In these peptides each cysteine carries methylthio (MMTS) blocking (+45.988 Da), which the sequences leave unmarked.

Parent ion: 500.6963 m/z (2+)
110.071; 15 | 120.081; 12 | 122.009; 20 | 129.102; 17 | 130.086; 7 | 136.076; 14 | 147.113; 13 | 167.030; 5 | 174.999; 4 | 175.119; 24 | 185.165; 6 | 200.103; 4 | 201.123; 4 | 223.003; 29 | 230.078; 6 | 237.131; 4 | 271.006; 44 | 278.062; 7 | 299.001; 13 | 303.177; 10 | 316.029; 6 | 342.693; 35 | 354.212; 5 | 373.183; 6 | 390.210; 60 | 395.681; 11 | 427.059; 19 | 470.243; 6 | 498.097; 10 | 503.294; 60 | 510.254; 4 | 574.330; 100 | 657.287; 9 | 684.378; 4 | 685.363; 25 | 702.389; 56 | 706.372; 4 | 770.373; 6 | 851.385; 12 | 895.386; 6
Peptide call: CCQALSQR
Match probability: 99%
Modifications: only the fixed ones
Molecular formula: C36H65N13O12S4
Calculated monoisotopic mass: 999.3758 Da
Precursor mass error: +2.2 ppm
Source protein: Metaxin 2 (Mtx2, A0A8I5ZX94)
Protein positions: 189-196
Measured neutral mass: 999.378 Da
Identified fragments:
574.330 → y5+
390.210 → y3+
503.294 → y4+
702.389 → y6+
271.006 → a2+
342.693 → y6-H2O++
685.363 → y6-NH3+
175.119 → y1+
122.009 → a1+
427.059 → b3+
299.001 → b2+
851.385 → y7+
498.097 → b4+
303.177 → y2+
278.062 → int CQ
373.183 → y3-NH3+
200.103 → int QA
684.378 → y6-H2O+
201.123 → int LS

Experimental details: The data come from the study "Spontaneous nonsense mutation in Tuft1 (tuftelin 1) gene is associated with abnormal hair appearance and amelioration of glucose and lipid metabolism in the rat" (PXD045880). Biological source: Rattus norvegicus. Recorded for this sample: strain: BXH6 recombinant inbred; material: liver; genotype: Tuft1 nonsense mutant. Proteins were digested with trypsin. Run on Orbitrap Exploris 480, fragmented with HCD.